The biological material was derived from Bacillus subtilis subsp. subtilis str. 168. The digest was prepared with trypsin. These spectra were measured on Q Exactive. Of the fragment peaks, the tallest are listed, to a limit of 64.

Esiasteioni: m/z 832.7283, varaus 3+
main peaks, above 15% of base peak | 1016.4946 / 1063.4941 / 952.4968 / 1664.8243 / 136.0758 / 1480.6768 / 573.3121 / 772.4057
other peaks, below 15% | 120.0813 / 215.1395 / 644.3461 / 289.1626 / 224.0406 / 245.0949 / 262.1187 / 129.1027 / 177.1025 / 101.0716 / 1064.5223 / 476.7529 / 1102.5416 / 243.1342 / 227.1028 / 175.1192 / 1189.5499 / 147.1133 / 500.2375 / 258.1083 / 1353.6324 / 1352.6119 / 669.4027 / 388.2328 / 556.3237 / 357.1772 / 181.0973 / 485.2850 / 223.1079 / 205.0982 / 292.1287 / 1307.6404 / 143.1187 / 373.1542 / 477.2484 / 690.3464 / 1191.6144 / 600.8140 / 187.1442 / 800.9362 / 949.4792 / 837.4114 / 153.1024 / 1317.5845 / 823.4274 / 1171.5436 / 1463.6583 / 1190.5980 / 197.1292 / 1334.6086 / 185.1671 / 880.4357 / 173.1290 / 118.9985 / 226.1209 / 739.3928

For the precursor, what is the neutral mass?
(m/z − 1.00728) × 3 = 2495.163 Da.

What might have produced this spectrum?
GFGILNHTFDSYQPM[+15.9949]QAGQVGGR
Probability: 0.98

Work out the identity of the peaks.
175.1192 [y1], 289.1626 [y3], 388.2328 [y4], 573.3121 [y6], 644.3461 [y7], 772.4057 [y8], 1016.4946 [y10], 1307.6404 [y12], 205.0982 [b2], 262.1187 [b3], 739.3928 [b7], 1102.5416 [b10], 1189.5499 [b11], 1352.6119 [b12], 1480.6768 [b13], 952.4968 [y10-CH4SO], 500.2375 [y10-NH3++], 1171.5436 [b11-H2O], 1334.6086 [b12-H2O], 1463.6583 [b13-NH3], 177.1025 [a2], 226.1209 [int QP], 245.0949 [int PM[+15.9949]], 292.1287 [int YQ], 373.1542 [int QPM[+15.9949]], 101.0716 [imm Q], 120.0813 [imm F], 136.0758 [imm Y]

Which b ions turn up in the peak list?
b2, b3, b7, b10, b11, b12 and b13.

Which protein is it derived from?
Large ribosomal subunit assembly factor BipA (bipA, O07631), residues 463 to 485.

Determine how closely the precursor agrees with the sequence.
Against the calculated m/z of 832.7290, the error is -0.8 ppm.

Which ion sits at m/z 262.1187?
The annotation at m/z 262.1187 is b3, which stands for the first 3 residues (GFG), charge 1+.